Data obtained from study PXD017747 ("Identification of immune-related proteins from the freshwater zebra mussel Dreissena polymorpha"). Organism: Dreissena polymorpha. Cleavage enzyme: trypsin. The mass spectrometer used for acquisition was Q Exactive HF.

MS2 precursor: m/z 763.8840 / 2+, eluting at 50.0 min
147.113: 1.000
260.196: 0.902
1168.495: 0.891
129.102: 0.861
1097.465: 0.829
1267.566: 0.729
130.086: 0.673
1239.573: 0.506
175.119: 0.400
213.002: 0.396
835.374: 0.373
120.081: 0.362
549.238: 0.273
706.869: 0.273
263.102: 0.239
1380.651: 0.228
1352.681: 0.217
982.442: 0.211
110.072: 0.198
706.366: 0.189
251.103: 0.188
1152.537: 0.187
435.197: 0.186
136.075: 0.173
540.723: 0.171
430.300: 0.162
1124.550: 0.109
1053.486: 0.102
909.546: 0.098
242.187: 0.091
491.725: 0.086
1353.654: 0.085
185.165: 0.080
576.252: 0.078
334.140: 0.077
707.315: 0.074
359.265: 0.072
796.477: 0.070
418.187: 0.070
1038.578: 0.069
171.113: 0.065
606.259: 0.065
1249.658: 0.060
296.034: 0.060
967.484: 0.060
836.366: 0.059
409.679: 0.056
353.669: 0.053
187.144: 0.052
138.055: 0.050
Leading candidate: DYRGNTQFDAVIK (99%)
Formula: C67H103N19O22
Calculated monoisotopic mass: 1525.7525 Da
Share of listed intensity explained: 80%
Bonds covered: 10 of 12
Taxon: Dreissena polymorpha
Neutral mass: 1525.753 Da
Residues whose order the peaks leave open: Y2-R3, G4-N5
Matched peaks: 147.113 = y1; 260.196 = y2; 1168.495 = b10; 129.102 = y1-H2O; 1097.465 = b9; 1267.566 = b11; 130.086 = y1-NH3; 1239.573 = a11; 835.374 = b7; 120.081 = immonium F; 549.238 = b9(2+); 706.869 = y12(2+)+i; 263.102 = internal FD; 1380.651 = b12; 982.442 = b8; 706.366 = y12(2+); 251.103 = a2; 435.197 = b3; 136.075 = immonium Y; 540.723 = b9-NH3(2+); 430.300 = y4; 242.187 = y2-H2O; 491.725 = b8(2+); 334.140 = internal FDA; 707.315 = b6; 359.265 = y3; 418.187 = b7(2+); 171.113 = internal AV; 606.259 = b5; 409.679 = b7-NH3(2+)